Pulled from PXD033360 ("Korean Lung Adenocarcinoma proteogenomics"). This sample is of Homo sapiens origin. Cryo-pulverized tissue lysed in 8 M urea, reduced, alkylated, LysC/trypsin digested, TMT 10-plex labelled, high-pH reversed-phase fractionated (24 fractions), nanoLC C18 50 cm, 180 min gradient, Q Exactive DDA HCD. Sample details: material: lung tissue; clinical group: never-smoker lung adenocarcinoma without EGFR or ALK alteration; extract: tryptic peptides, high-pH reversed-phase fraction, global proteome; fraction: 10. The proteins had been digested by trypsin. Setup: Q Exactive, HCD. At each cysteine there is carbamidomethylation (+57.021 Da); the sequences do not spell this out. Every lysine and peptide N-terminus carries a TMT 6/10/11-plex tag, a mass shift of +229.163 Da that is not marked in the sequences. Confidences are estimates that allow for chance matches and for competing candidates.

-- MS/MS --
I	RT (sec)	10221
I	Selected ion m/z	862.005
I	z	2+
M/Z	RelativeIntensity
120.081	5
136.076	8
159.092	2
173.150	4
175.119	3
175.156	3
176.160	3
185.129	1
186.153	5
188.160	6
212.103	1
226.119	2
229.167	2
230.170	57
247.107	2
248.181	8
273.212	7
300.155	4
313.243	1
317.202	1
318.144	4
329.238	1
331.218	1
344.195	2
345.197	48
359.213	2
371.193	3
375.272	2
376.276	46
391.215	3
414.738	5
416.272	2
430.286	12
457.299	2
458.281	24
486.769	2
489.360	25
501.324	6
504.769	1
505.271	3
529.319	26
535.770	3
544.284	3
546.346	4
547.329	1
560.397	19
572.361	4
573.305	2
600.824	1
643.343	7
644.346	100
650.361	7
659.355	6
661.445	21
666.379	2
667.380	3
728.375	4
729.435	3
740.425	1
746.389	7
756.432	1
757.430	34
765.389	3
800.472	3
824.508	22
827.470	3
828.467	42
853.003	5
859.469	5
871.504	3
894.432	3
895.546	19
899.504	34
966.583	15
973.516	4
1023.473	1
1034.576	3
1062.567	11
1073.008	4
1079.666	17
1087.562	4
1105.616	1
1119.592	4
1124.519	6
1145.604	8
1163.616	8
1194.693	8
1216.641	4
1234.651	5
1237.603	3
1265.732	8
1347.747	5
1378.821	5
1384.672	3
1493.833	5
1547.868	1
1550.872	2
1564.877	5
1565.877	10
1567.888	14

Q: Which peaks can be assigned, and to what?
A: 136.076: imm. Y, 185.129: internal LA, 230.170: intact tag, 300.155: internal LAD, 317.202: a1, 345.197: b1, 371.193: internal ADLA, 376.276: y1, 430.286: a2, 458.281: b2, 489.360: y2, 501.324: a3, 529.319: b3, 560.397: y3, 644.346: b4, 661.445: y4, 729.435: a5, 757.430: b5, 800.472: a6, 824.508: y5, 828.467: b6, 853.003: p-H2O++, 871.504: a7, 895.546: y6, 899.504: b7, 966.583: y7, 1034.576: a8, 1062.567: b8, 1079.666: y8, 1145.604: b9-H2O, 1163.616: b9, 1194.693: y9, 1216.641: b10-H2O, 1234.651: b10, 1265.732: y10, 1347.747: b11, 1378.821: y11

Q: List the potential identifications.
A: DLADLAAYTALK (high)
Probably mixed in: SVNESLNNLFITEEDYQALR, charge 3, m/z 862.11; its peaks: 175.119: y1, 416.272: b2, 650.361: y5, 659.355: b4, 746.389: b5, 765.389: y6, 859.469: b6, 894.432: y7, 973.516: b7, 1023.473: y8, 1087.562: b8, 1124.519: y9, 1237.603: y10, 1384.672: y11